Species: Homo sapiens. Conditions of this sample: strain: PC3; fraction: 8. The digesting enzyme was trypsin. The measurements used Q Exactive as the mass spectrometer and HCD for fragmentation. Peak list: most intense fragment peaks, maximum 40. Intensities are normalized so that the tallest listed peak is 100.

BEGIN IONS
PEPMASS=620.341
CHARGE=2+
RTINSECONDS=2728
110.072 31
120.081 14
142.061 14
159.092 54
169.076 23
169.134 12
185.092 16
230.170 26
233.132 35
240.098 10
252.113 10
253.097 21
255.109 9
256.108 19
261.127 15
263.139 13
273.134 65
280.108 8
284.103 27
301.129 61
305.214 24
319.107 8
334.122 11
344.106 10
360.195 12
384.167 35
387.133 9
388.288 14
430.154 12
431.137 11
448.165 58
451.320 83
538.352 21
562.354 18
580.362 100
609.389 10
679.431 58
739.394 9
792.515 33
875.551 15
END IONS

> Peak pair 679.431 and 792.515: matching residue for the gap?
A residue mass of 113.084, that of leucine or isoleucine (L/I), matches the observed gap of 113.084.

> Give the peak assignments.
580.362 y2+ | 451.320 y1+ | 273.134 a2+ | 301.129 b2+ | 679.431 y3+ | 448.165 b3+ | 159.092 Imm-W | 233.132 internal M[+15.9949]L-CO | 384.167 b3-CH4SO+ | 792.515 y4+ | 284.103 b2-NH3+ | 305.214 tag ion | 562.354 y2-H2O+ | 261.127 internal M[+15.9949]L | 875.551 y5-CH4SO+ | 360.195 internal M[+15.9949]LV | 430.154 b3-H2O+ | 334.122 internal WM[+15.9949] | 431.137 b3-NH3+

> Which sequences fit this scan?
#1 NWM[+15.9949]LVEK[+304.2071]	99%

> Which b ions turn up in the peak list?
b2 and b3.

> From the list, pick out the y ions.
y1, y2, y3 and y4.

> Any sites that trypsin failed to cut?
There are none.